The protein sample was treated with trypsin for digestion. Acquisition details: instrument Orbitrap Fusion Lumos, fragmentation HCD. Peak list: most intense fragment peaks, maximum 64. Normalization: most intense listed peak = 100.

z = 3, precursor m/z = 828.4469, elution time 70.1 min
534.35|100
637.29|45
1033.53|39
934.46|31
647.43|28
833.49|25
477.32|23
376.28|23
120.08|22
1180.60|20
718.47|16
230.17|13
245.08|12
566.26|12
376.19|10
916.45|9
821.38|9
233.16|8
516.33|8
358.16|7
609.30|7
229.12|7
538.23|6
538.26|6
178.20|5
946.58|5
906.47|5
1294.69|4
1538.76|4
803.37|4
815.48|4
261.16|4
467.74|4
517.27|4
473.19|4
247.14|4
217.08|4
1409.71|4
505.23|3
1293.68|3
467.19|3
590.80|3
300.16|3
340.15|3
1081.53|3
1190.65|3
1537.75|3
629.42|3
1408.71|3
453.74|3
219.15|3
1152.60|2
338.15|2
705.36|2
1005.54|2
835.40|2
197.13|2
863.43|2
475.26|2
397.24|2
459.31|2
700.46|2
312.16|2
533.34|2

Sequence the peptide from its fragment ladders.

With a charge of 3+, the precursor at m/z 828.4469 amounts to 2482.319 Da as a neutral molecule.

Series: y; read from: C-terminus; start: water plus a proton (19.018):
y1 376.28: +357.26 = K(+229.16)
y2 477.32: +101.04 = T
y3 534.35: +57.03 = G
y4 647.43: +113.08 = L/I
y5 718.47: +71.04 = A
y6 833.49: +115.02 = D
y7 946.58: +113.09 = L/I
y9 1190.65: +244.07 = a mass that would fit D + E, or M(+15.99) + P
From the final y ion to the full peptide (MH+): 1292.68 = a gap of unknown composition

b series, N-terminal end first, starting from the mass of a proton (1.007):
b ion 300.16: +299.15 = a mass that would fit L/I + W
b ion 566.26: +266.10 = a mass that would fit E + H
b ion 637.29: +71.03 = A
b ion 821.38: +184.09 = a mass that would fit P + S
b ion 934.46: +113.08 = L/I
b ion 1033.53: +99.07 = V
b ion 1180.60: +147.07 = F
b ion 1293.68: +113.08 = L/I
b ion 1408.71: +115.03 = D
b ion 1537.75: +129.04 = E

Combined: (299.15 Da)(266.10 Da)A(184.09 Da)LVFLDELDALGTK[TMT6plex]. These steps give only the mass of each gap. L is written for L/I.

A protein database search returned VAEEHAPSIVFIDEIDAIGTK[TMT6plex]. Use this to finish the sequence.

299.15 Da is VAE, whose residues add up to 299.148.
266.10 Da is EH, whose residues add up to 266.102.
184.09 Da is PS, whose residues add up to 184.085.
The whole peptide comes to 2482.316 Da, against 2482.319 measured.

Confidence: very strong, 98%
What each peak is:
| m/z | ion |
|---|---|
| 120.08 | imm. F |
| 217.08 | internal DE-CO |
| 219.15 | internal VF-CO |
| 229.12 | internal ID |
| 230.17 | cleaved tag |
| 233.16 | internal FI-CO |
| 245.08 | internal DE |
| 247.14 | internal VF |
| 261.16 | internal FI |
| 300.16 | b3 |
| 338.15 | internal EHA |
| 340.15 | internal IDE-H2O |
| 358.16 | internal IDE |
| 376.19 | internal FID |
| 376.28 | y1 |
| 397.24 | internal PSIV |
| 459.31 | y2-H2O |
| 467.19 | internal AEEH |
| 467.74 | b9^2+ |
| 473.19 | internal DEID |
| 475.26 | internal VFID |
| 477.32 | y2 |
| 505.23 | internal FIDE |
| 516.33 | y3-H2O |
| 517.27 | b10^2+ |
| 534.35 | y3 |
| 538.26 | a5 |
| 566.26 | b5 |
| 590.80 | b11^2+ |
| 609.30 | a6 |
| 629.42 | y4-H2O |
| 637.29 | b6 |
| 647.43 | y4 |
| 700.46 | y5-H2O |
| 718.47 | y5 |
| 803.37 | b8-H2O |
| 815.48 | y6-H2O |
| 821.38 | b8 |
| 833.49 | y6 |
| 906.47 | a9 |
| 916.45 | b9-H2O |
| 934.46 | b9 |
| 946.58 | y7 |
| 1005.54 | a10 |
| 1033.53 | b10 |
| 1152.60 | a11 |
| 1180.60 | b11 |
| 1190.65 | y9 |
| 1293.68 | b12 |
| 1294.69 | b12 iso1 |
| 1408.71 | b13 |
| 1409.71 | b13 iso1 |
| 1537.75 | b14 |
| 1538.76 | b14 iso1 |